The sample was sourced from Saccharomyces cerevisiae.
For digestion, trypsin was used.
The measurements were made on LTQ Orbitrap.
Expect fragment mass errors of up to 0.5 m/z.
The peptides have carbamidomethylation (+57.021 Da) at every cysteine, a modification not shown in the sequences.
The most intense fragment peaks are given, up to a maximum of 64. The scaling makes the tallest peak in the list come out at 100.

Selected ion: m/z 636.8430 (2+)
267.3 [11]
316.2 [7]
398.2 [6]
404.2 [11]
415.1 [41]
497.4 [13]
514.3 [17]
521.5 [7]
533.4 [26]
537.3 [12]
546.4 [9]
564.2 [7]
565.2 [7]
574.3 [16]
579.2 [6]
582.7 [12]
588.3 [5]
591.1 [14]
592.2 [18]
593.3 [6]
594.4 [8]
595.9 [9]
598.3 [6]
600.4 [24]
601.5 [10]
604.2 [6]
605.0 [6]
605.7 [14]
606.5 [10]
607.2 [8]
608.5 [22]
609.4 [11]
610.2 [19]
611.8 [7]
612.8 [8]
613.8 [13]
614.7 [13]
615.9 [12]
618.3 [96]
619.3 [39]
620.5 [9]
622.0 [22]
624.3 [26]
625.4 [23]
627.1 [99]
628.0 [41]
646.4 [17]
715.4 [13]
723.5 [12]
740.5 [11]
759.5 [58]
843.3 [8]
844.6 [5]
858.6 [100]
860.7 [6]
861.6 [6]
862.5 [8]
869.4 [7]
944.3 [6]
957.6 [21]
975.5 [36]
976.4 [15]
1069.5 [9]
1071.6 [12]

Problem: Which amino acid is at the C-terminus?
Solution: It is lysine (K).

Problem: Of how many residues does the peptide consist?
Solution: Its length is 12 residues.

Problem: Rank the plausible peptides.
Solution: NSNVVIIEEAGK - very high, 99%

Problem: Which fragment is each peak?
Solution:
mz,ion
404.2,y4
533.4,y5
646.4,y6
759.5,y7
858.6,y8
957.6,y9
1071.6,y10
316.2,b3
415.1,b4
514.3,b5
740.5,b7
869.4,b8
1069.5,b10
398.2,b4-NH3
497.4,b5-NH3

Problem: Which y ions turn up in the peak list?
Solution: y4, y5, y6, y7, y8, y9 and y10.

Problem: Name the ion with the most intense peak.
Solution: The annotation at m/z 858.6 is y8, which stands for the last 8 residues (VIIEEAGK), charge 1+.

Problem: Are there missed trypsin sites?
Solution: No missed cleavages.